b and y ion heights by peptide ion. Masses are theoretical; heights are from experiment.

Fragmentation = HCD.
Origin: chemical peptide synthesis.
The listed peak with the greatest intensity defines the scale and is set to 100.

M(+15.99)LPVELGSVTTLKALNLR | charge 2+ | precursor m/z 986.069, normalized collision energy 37
    175.119 | 15.0 = y1
    261.127 | 24.0 = b2
    288.203 | 6.0 = y2
    358.180 | 10.0 = b3
    402.246 | 11.0 = y3
    457.248 | 7.0 = b4
    515.330 | 17.0 = y4
    564.859 | 1.0 = y10 2+
    586.291 | 8.0 = b5
    586.367 | 24.0 = y5
    608.375 | 3.0 = y11 2+
    636.885 | 4.0 = y12 2+
    693.427 | 5.0 = y13 2+
    699.375 | 3.0 = b6
    714.462 | 24.0 = y6
    756.396 | 1.0 = b7
    757.949 | 9.0 = y14 2+
    807.483 | 2.0 = y15 2+
    827.546 | 15.0 = y7
    856.009 | 13.0 = y16 2+
    928.594 | 23.0 = y8
    1029.641 | 55.0 = y9
    1128.710 | 22.0 = y10
    1215.742 | 25.0 = y11
    1272.763 | 100.0 = y12
    1385.848 | 43.0 = y13
    1514.890 | 31.0 = y14
    1613.958 | 8.0 = y15
    1711.011 | 25.0 = y16

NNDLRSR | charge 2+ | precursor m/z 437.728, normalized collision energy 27
    175.119 | 9.0 = y1
    229.093 | 7.0 = b2
    262.151 | 9.0 = y2
    266.172 | 100.0 = y4 2+
    323.685 | 8.0 = y5 2+
    344.120 | 7.0 = b3
    380.707 | 7.0 = y6 2+
    418.252 | 1.0 = y3
    457.204 | 1.0 = b4
    531.336 | 4.0 = y4
    613.305 | 4.0 = b5
    646.363 | 4.0 = y5
    700.337 | 6.0 = b6

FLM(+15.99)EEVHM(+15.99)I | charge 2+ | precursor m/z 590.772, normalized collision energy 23
    261.160 | 42.0 = b2
    279.137 | 8.0 = y2
    408.195 | 19.0 = b3
    416.196 | 23.0 = y3
    451.707 | 8.0 = b7 2+
    460.696 | 58.0 = y7 2+
    515.265 | 17.0 = y4
    517.238 | 33.0 = y8 2+
    525.225 | 16.0 = b8 2+
    537.238 | 6.0 = b4
    644.307 | 13.0 = y5
    666.280 | 9.0 = b5
    765.349 | 8.0 = b6
    773.350 | 45.0 = y6
    902.408 | 7.0 = b7
    920.385 | 100.0 = y7
    1033.469 | 6.0 = y8

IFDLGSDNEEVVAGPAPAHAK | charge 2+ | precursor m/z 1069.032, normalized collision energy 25
    147.113 | 2.0 = y1
    218.150 | 6.0 = y2
    261.160 | 6.0 = b2
    355.209 | 12.0 = y3
    376.187 | 45.0 = b3
    426.246 | 2.0 = y4
    489.271 | 9.0 = b4
    523.299 | 50.0 = y5
    546.292 | 7.0 = b5
    594.336 | 3.0 = y6
    633.324 | 5.0 = b6
    691.389 | 33.0 = y7
    695.360 | 3.0 = y14 2+
    748.351 | 10.0 = b7
    748.410 | 95.0 = y8
    752.873 | 2.0 = y15 2+
    796.389 | 10.0 = y16 2+
    819.447 | 100.0 = y9
    824.900 | 29.0 = y17 2+
    862.394 | 7.0 = b8
    881.442 | 70.0 = y18 2+
    918.516 | 75.0 = y10
    938.955 | 64.0 = y19 2+
    960.460 | 6.0 = b19 2+
    991.437 | 16.0 = b9
    995.979 | 7.0 = b20 2+
    1012.490 | 26.0 = y20 2+
    1017.584 | 32.0 = y11
    1120.479 | 17.0 = b10
    1146.627 | 29.0 = y12
    1219.548 | 24.0 = b11
    1275.669 | 16.0 = y13
    1318.616 | 19.0 = b12
    1389.712 | 32.0 = y14
    1446.675 | 7.0 = b14
    1504.739 | 18.0 = y15
    1591.771 | 19.0 = y16
    1614.765 | 7.0 = b16
    1648.792 | 35.0 = y17
    1761.877 | 4.0 = y18
    1782.854 | 2.0 = b18
    1876.904 | 5.0 = y19
    1919.913 | 2.0 = b19

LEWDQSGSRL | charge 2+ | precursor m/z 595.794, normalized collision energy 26
    132.102 | 2.0 = y1
    243.134 | 44.0 = b2
    288.203 | 1.0 = y2
    324.177 | 2.0 = y6 2+
    375.235 | 3.0 = y3
    429.213 | 4.0 = b3
    432.257 | 15.0 = y4
    474.730 | 34.0 = y8 2+
    519.289 | 26.0 = y5
    530.246 | 4.0 = b9 2+
    539.252 | 1.0 = y9 2+
    544.240 | 5.0 = b4
    647.347 | 29.0 = y6
    672.299 | 3.0 = b5
    759.331 | 1.0 = b6
    762.374 | 46.0 = y7
    948.453 | 100.0 = y8
    1059.485 | 4.0 = b9
    1077.496 | 14.0 = y9

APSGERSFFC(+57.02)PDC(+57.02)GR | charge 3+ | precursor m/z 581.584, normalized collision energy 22
    169.097 | 19.6 = b2
    256.129 | 3.6 = b3
    302.629 | 17.9 = y5 2+
    382.644 | 10.7 = y6 2+
    392.171 | 7.1 = y3
    416.701 | 3.6 = b8 2+
    456.179 | 3.6 = y7 2+
    490.235 | 10.7 = b9 2+
    507.198 | 3.6 = y4
    570.251 | 41.1 = b10 2+
    604.251 | 67.8 = y5
    651.279 | 1.8 = y10 2+
    676.290 | 3.6 = b12 2+
    715.801 | 3.6 = y11 2+
    744.311 | 16.1 = y12 2+
    764.281 | 10.7 = y6
    787.827 | 100.0 = y13 2+
    832.395 | 3.6 = b8
    836.354 | 10.7 = y14 2+
    911.350 | 1.8 = y7
    979.463 | 5.4 = b9
    1139.494 | 3.6 = b10

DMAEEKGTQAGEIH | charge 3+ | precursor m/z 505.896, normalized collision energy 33
    156.077 | 100.0 = y1
    247.075 | 25.0 = b2
    269.161 | 18.0 = y2
    318.112 | 4.0 = b3
    398.203 | 3.0 = y3
    455.225 | 12.0 = y4
    470.746 | 13.0 = y9 2+
    526.262 | 21.0 = y5
    535.267 | 13.0 = y10 2+
    599.789 | 8.0 = y11 2+
    635.307 | 39.0 = y12 2+
    755.368 | 4.0 = y7
    812.390 | 14.0 = y8
    940.485 | 2.0 = y9
    1069.527 | 1.0 = y10

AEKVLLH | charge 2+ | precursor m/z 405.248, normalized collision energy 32
    156.077 | 100.0 = y1
    201.087 | 9.0 = b2
    269.161 | 27.0 = y2
    305.208 | 7.0 = y5 2+
    382.245 | 17.0 = y3
    428.250 | 7.0 = b4
    481.313 | 20.0 = y4
    541.334 | 4.0 = b5
    609.408 | 16.0 = y5
    738.451 | 3.0 = y6

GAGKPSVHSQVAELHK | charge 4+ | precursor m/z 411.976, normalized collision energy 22
    129.066 | 2.0 = b2
    199.132 | 1.0 = y3 2+
    284.172 | 2.0 = y2
    299.171 | 1.0 = y5 2+
    350.189 | 1.0 = y9 3+
    397.256 | 2.0 = y3
    412.223 | 100.0 = y11 3+
    412.735 | 9.0 = y7 2+
    444.574 | 3.0 = y12 3+
    456.251 | 1.0 = y8 2+
    475.246 | 13.0 = b10 2+
    506.279 | 16.0 = y14 3+
    524.780 | 15.0 = y9 2+
    526.298 | 9.0 = y4
    560.299 | 4.0 = b12 2+
    597.336 | 6.0 = y5
    624.820 | 2.0 = b13 2+
    666.357 | 8.0 = y12 2+

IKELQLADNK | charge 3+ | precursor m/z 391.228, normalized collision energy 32
    147.113 | 22.0 = y1
    224.114 | 3.0 = y4 2+
    242.186 | 16.0 = b2
    261.156 | 100.0 = y2
    280.656 | 2.0 = y5 2+
    306.689 | 2.0 = b5 2+
    371.229 | 34.0 = b3
    376.183 | 39.0 = y3
    447.220 | 80.0 = y4
    529.796 | 7.0 = y9 2+
    560.304 | 38.0 = y5
    612.372 | 11.0 = b5
    688.362 | 3.0 = y6
    725.456 | 2.0 = b6
    801.446 | 5.0 = y7
    930.489 | 4.0 = y8

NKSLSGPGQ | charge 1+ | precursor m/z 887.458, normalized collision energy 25
    147.076 | 13.0 = y1
    301.151 | 43.0 = y3
    358.172 | 45.0 = y4
    443.261 | 54.0 = b4
    445.204 | 93.0 = y5
    530.293 | 79.0 = b5
    558.288 | 53.0 = y6
    587.315 | 100.0 = b6
    645.320 | 75.0 = y7
    741.389 | 50.0 = b8
    773.415 | 27.0 = y8

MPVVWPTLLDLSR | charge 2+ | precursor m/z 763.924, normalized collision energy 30
    175.119 | 4.0 = y1
    229.101 | 7.0 = b2
    328.169 | 43.0 = b3
    375.235 | 7.0 = y3
    427.237 | 21.0 = b4
    457.769 | 4.0 = y8 2+
    550.809 | 3.0 = y9 2+
    603.346 | 3.0 = y5
    613.317 | 10.0 = b5
    698.403 | 4.0 = y12 2+
    817.478 | 5.0 = y7
    914.531 | 100.0 = y8
    1100.610 | 55.0 = y9
    1199.678 | 27.0 = y10
    1298.747 | 10.0 = y11
    1395.799 | 3.0 = y12